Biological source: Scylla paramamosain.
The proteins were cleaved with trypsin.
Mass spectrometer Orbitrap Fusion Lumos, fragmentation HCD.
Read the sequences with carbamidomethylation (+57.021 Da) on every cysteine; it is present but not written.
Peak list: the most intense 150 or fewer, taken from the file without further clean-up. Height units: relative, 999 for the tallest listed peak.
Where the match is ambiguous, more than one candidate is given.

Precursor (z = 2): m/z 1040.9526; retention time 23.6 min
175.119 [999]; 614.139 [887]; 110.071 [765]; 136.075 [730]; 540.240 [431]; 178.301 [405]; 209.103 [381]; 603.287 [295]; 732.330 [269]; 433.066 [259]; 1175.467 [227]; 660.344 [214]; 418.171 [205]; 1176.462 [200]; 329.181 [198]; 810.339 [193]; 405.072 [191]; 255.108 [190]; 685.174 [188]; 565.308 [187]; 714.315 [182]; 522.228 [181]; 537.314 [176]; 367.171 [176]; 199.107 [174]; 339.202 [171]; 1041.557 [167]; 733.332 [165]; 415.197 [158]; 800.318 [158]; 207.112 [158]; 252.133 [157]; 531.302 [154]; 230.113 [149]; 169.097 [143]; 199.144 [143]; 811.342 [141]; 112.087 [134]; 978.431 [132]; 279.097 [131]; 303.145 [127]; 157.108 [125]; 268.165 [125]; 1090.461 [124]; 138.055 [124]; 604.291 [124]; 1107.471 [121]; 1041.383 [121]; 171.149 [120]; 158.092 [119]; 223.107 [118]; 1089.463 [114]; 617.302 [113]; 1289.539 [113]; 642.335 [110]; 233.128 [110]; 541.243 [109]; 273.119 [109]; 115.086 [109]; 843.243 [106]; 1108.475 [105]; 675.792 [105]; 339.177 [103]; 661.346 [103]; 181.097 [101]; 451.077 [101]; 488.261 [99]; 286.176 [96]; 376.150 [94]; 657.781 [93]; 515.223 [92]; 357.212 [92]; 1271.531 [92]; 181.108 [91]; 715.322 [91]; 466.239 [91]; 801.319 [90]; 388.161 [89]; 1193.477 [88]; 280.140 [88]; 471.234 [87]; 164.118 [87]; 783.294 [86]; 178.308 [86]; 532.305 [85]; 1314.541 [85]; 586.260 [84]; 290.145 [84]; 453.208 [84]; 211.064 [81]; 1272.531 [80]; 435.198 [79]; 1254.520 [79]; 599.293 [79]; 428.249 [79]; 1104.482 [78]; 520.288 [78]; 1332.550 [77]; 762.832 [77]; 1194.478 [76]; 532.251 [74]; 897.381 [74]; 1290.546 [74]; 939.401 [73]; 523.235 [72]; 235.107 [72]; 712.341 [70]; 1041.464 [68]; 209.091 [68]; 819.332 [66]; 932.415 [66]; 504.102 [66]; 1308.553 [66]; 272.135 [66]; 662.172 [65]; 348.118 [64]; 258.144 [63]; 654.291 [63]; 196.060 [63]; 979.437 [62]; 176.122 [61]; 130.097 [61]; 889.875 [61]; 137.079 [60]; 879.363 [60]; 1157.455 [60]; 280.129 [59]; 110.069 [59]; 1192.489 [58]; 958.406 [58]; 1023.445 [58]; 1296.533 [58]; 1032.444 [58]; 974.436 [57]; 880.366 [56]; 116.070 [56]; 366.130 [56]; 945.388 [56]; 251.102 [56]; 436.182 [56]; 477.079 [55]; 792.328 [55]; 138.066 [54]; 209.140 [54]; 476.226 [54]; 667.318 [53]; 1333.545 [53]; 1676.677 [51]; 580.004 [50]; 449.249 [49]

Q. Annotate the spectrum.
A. 175.119 -> y1 +R | 290.145 -> y2 +D | 453.208 -> y3 +Y | 540.240 -> y4 +S | 974.436 -> y7 +RYD | 1089.463 -> y8 +D | 617.302 -> b5 | 732.330 -> b6 +D | 1107.471 -> b9 +PYD | 157.108 -> y1-H2O | 158.092 -> y1-NH3 | 272.135 -> y2-H2O | 273.119 -> y2-NH3 | 435.198 -> y3-H2O | 436.182 -> y3-NH3 | 522.228 -> y4-H2O | 800.318 -> y6-H2O | 1332.550 -> y10-NH3 | 209.091 -> b2-H2O | 280.129 -> b3-H2O | 599.293 -> b5-H2O | 714.315 -> b6-H2O | 945.388 -> b15-NH3 2+ | 199.107 -> a2 | 1032.444 -> prec-NH3 2+ | 348.118 -> internal YDS-H2O | 366.130 -> internal YDS | 376.150 -> internal DPY | 488.261 -> internal PAYR | 532.251 -> internal YRDP | 603.287 -> internal PAYRD | 810.339 -> internal PYDRYD | 112.087 -> R-NH3 immonium | 136.075 -> Y immonium | 137.079 -> Y immonium M+1 | 176.122 -> y1 M+1 | 523.235 -> y4-H2O M+1 | 541.243 -> y4 M+1 | 604.291 -> internal PAYRD M+1 | 715.322 -> b6-H2O M+1 | 733.332 -> b6 M+1 | 801.319 -> y6-H2O M+1 | 811.342 -> internal PYDRYD M+1 | 1090.461 -> y8 M+1 | 1108.475 -> b9 M+1 | 1333.545 -> y10-NH3 M+1

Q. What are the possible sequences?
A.
1. EPAYRDPYDRYDSYDR - 0.99

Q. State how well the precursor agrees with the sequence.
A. Since the calculated m/z is 1040.9534, the error works out to -0.8 ppm.

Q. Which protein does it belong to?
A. RRM domain-containing protein (O3P69_016372, A0AAW0TDX0), residues 178 to 193.